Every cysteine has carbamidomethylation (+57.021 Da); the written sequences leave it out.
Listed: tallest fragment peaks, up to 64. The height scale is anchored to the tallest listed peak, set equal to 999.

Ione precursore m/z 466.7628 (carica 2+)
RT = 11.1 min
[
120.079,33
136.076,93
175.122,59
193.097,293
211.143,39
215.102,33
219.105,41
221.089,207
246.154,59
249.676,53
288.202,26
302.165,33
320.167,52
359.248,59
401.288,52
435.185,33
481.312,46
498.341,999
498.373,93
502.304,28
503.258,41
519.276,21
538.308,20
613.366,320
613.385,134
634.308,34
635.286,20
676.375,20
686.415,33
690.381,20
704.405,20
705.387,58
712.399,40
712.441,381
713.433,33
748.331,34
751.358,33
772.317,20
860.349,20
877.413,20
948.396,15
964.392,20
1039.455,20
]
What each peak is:
136.076	imm(Y)
175.122	y1
193.097	a2
211.143	internal PI
215.102	internal VD
221.089	b2
249.676	y4^2+
288.202	y2
401.288	y3
435.185	b4
481.312	y4-17
498.341	y4
613.366	y5
712.441	y6
Suggested sequence: GYVDPIIR [very strong]
Mods: none
Elemental formula: C43H69N11O12
Precursor mass error: -1.8 ppm
Explained intensity: 71%

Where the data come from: Digested with trypsin. Measurements were performed with TripleTOF 5600 as the instrument.